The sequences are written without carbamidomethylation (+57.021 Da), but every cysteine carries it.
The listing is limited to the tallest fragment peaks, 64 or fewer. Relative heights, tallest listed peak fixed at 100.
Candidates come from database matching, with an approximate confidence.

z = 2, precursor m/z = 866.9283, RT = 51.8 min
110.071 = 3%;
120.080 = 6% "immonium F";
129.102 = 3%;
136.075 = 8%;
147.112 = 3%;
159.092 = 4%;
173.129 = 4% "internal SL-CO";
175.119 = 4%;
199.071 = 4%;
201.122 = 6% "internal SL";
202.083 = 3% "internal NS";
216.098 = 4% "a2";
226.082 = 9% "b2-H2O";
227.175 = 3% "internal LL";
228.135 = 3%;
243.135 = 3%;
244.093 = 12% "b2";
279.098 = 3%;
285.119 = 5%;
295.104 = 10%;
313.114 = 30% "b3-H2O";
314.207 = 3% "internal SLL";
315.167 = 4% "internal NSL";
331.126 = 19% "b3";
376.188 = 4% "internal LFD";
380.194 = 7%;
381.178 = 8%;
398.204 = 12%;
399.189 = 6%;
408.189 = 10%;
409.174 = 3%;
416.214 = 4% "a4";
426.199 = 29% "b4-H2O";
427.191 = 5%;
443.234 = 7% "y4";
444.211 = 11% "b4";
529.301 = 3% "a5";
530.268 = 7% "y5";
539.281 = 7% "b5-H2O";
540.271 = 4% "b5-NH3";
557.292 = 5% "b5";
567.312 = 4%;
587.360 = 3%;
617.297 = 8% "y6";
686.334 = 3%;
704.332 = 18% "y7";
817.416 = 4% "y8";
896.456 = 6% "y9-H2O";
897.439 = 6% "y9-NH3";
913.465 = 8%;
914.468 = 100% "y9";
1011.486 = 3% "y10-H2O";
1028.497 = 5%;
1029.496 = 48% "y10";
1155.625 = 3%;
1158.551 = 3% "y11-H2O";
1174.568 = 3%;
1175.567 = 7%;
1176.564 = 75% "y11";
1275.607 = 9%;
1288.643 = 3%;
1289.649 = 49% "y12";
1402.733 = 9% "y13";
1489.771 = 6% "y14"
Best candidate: ENSLLFDPLSSSSSNK[Label:13C(6)15N(2)] [confident, 99%]
Chemical formula: C67[13C]6H117N17[15N]2O29
Calculated mass: 1731.8407 Da
Mass error: +0.8 ppm
Intensity explained: 77%
Source protein: Aminopeptidase N (ANPEP, P15144)
Species: Homo sapiens
Neutral mass: 1731.842 Da
Order not shown by the fragments: E1-N2, S13-K16

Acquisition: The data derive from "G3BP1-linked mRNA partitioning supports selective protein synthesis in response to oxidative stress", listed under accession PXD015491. The sample was taken from Homo sapiens. Recorded for this sample: strain: PC-3; material: cells; extract: streptavidin pull-down of APEX-biotinylated proteins; silac mix: light empty-vector APEX control and heavy APEX-G3BP1. Protein cleavage by trypsin. These are HCD spectra acquired on Orbitrap Fusion Lumos.